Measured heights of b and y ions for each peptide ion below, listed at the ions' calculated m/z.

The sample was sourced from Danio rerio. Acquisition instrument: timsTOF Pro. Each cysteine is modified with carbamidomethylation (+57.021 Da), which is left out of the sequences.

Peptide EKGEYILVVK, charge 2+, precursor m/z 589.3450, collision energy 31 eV
246.181 47 y(2)
258.145 43 b(2)
315.166 24 b(3)
345.250 100 y(3)
444.209 31 b(4)
458.334 90 y(4)
571.418 40 y(5)
607.272 60 b(5)
720.356 48 b(6)
734.481 53 y(6)
833.440 100 b(7)
863.524 9 y(7)
920.545 75 y(8)
932.509 48 b(8)
1031.577 25 b(9)
1048.640 29 y(9)

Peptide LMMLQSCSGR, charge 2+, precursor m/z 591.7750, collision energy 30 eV
245.132 93 b(2)
319.172 81 y(3)
376.172 63 b(3)
479.203 15 y(4)
489.256 19 b(4)
566.235 90 y(5)
694.294 66 y(6)
807.378 86 y(7)
938.418 100 y(8)
1069.459 68 y(9)

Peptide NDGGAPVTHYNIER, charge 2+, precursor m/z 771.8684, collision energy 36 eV
230.077 41 b(2)
287.099 22 b(3)
344.120 100 b(4)
415.157 41 b(5)
417.246 34 y(3)
531.289 35 y(4)
611.278 34 b(7)
694.352 19 y(5)
712.326 8 b(8)
831.411 23 y(6)
849.385 31 b(9)
932.458 42 y(7)
1012.448 8 b(10)
1031.527 25 y(8)
1126.491 29 b(11)
1128.580 39 y(9)
1199.617 9 y(10)

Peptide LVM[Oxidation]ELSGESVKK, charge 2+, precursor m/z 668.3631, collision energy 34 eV
275.208 34 y(2)
360.195 19 b(3)
647.372 47 y(6)
689.354 100 b(6)
734.404 36 y(7)
847.488 53 y(8)
976.531 91 y(9)
1123.566 19 y(10)

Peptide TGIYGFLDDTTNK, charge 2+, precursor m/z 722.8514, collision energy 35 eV
261.156 31 y(2)
272.160 70 b(3)
362.203 13 y(3)
435.224 100 b(4)
463.251 55 y(4)
492.245 27 b(5)
578.278 21 y(5)
639.314 28 b(6)
693.305 42 y(6)
806.389 53 y(7)
867.425 10 b(8)
953.457 15 y(8)
1010.479 78 y(9)
1173.542 13 y(10)
1184.547 10 b(11)
1298.590 10 b(12)

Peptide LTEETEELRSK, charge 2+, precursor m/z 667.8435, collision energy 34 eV
215.139 16 b(2)
344.182 18 b(3)
390.246 35 y(3)
473.224 13 b(4)
503.330 25 y(4)
574.272 14 b(5)
632.373 48 y(5)
703.314 14 b(6)
761.415 49 y(6)
862.463 100 y(7)
991.505 39 y(8)
1101.542 19 b(9)
1120.548 18 y(9)
1188.574 11 b(10)
1221.596 8 y(10)

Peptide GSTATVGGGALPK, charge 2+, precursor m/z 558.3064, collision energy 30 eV
244.166 43 y(2)
317.146 51 b(4)
357.250 45 y(3)
418.193 12 b(5)
428.287 36 y(4)
485.308 41 y(5)
517.262 23 b(6)
542.330 37 y(6)
599.351 86 y(7)
631.305 28 b(8)
698.420 46 y(8)
799.467 100 y(9)
870.504 54 y(10)
971.552 8 y(11)